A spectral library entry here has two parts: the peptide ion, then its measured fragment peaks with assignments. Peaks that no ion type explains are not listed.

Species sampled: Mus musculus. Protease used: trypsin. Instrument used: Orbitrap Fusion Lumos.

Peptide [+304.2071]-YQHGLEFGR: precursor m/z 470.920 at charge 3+
110.0711 [0.96] [immonium H], 120.0805 [0.23] [immonium F], 136.0755 [1.00] [immonium Y],
143.1176 [0.09] [int(GL-CO)], 158.0921 [0.15] [y1-NH3+], 171.1125 [0.09] [int(GL)],
175.1187 [0.27] [y1+], 195.0874 [0.08] [int(HG)], 215.1136 [0.08] [y2-NH3+],
300.1551 [0.05] [int(GLE)], 305.2141 [0.60] [cleaved tag], 362.1818 [0.11] [y3-NH3+],
367.2009 [0.08] [b3++], 379.2083 [0.22] [y3+], 440.2822 [0.24] [a1+],
468.2771 [0.54] [b1+], 508.2508 [0.13] [y4+], 568.3406 [0.10] [a2+],
596.3351 [0.44] [b2+], 621.3345 [0.15] [y5+], 678.3559 [0.70] [y6+],
790.4153 [0.11] [b4+], 815.4136 [0.16] [y7+]
Reliability: 99%

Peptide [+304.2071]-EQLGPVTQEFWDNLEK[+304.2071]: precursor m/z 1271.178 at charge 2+
120.0803 [0.04] [immonium F], 155.0810 [0.05] [int(GP)], 159.0911 [0.12] [immonium W],
169.1330 [0.11] [int(PV-CO)], 197.1279 [0.06] [int(PV)], 230.1130 [0.11] [int(TQ)],
254.1492 [0.05] [int(GPV)], 258.1077 [0.06] [int(QE)], 280.1634 [0.08] [int(PVT-H2O)],
298.1754 [0.05] [int(PVT)], 302.1131 [0.03] [int(WD)], 305.2137 [0.35] [cleaved tag],
355.1958 [0.04] [int(GPVT)], 359.1552 [0.07] [int(TQE)], 405.1756 [0.04] [int(QEF)],
406.2612 [0.27] [a1+], 416.1556 [0.04] [int(WDN)], 426.2346 [0.04] [int(PVTQ)],
434.2560 [0.92] [b1+], 451.3190 [0.54] [y1+], 506.2235 [0.04] [int(TQEF)],
534.3194 [0.24] [a2+], 555.2759 [0.06] [int(PVTQE)], 562.3145 [1.00] [b2+],
562.3494 [0.05] [y2-H2O+], 580.3613 [0.33] [y2+], 647.4034 [0.29] [a3+],
675.3983 [0.60] [b3+], 693.4452 [0.12] [y3+], 702.3444 [0.04] [int(PVTQEF)],
732.4196 [0.59] [b4+], 790.4601 [0.05] [y4-NH3+], 807.4872 [0.23] [y4+],
829.4720 [0.06] [b5+], 900.5449 [0.20] [a6+], 922.5140 [0.17] [y5+],
928.5398 [0.26] [b6+], 1011.5782 [0.07] [b7-H2O+], 1029.5858 [0.10] [b7+],
1108.5923 [0.13] [y6+], 1157.6439 [0.09] [b8+], 1255.6611 [0.10] [y7+],
1286.6859 [0.14] [b9+], 1384.6971 [0.05] [y8+], 1433.7559 [0.05] [b10+]
Reliability: 99%

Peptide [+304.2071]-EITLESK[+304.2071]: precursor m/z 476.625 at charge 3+
305.2143 [0.30] [cleaved tag], 406.2616 [0.09] [a1+], 434.2565 [0.68] [b1+],
451.3195 [1.00] [y1+], 519.3435 [0.10] [a2+], 538.3513 [0.46] [y2+],
547.3396 [0.39] [b2+], 630.3770 [0.49] [b3-H2O+], 648.3864 [0.67] [b3+],
667.3936 [0.19] [y3+], 761.4707 [0.11] [b4+]
Reliability: 98%